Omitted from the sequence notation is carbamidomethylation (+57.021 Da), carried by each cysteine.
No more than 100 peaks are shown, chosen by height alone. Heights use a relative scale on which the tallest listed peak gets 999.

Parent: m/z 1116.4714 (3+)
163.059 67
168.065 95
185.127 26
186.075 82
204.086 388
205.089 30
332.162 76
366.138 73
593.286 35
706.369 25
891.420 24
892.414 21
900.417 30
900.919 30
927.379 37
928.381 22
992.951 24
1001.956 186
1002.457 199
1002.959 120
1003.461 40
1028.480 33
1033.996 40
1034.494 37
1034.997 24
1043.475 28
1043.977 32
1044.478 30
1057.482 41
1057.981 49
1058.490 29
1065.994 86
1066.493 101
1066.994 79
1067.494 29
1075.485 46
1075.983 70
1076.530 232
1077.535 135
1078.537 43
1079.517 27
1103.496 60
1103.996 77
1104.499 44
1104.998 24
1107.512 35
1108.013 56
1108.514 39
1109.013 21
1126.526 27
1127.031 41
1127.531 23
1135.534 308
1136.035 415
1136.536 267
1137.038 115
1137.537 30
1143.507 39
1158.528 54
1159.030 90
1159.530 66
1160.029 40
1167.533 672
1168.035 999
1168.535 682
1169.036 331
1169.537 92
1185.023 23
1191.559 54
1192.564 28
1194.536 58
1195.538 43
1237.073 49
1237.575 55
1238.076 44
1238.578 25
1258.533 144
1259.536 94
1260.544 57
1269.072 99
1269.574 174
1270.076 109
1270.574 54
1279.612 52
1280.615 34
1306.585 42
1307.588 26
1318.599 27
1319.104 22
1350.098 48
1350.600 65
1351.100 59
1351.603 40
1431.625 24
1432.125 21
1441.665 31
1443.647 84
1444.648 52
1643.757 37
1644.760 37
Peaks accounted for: 168.07 = ox HexNAc-2H2O, 185.13 = b2, 186.08 = ox HexNAc-H2O, 204.09 = ox HexNAc, 205.09 = ox HexNAc 13C, 332.16 = b3, 366.14 = ox HexHexNAc, 891.42 = b8, 900.42 = y15 2+, 900.92 = y15 2+ 13C, 1028.48 = b9, 1065.99 = Y0 2+, 1066.49 = Y0 2+ 13C, 1066.99 = Y0 2+ 13C2, 1067.49 = Y0 2+ 13C3, 1143.51 = b10, 1167.53 = Y1 2+, 1168.04 = Y1 2+ 13C, 1168.54 = Y1 2+ 13C2, 1169.04 = Y1 2+ 13C3, 1194.54 = b11-CH4SO, 1195.54 = b11-CH4SO 13C, 1258.53 = b11, 1259.54 = b11 13C, 1260.54 = b11 13C2, 1269.07 = Y2 2+, 1269.57 = Y2 2+ 13C, 1270.08 = Y2 2+ 13C2, 1270.57 = Y2 2+ 13C3, 1350.10 = Y3 2+, 1350.60 = Y3 2+ 13C, 1351.10 = Y3 2+ 13C2, 1351.60 = Y3 2+ 13C3
Best match: ALM(ox)PFDSLHDDPCLLTN(HexNAc2Hex5)R
Est. probability: 90%
Could also be: none found
PTMs: oxidation on M3 and an N-glycan of composition HexNAc2Hex5 on N17
Theoretical neutral mass: 3346.4103 Da
Intensity explained: 53%
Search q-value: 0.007
Taxon: Mus musculus

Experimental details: The sample material stems from Mus musculus. The sample: material: neutrophils; treatment: fMLP; bait GST-Rac1-G15A; extract: GST-Rac1-G15A pull-down, high-pH reversed-phase fractions. Digestion of the proteins employed trypsin. Instrument: Orbitrap Fusion Lumos; fragmentation: HCD.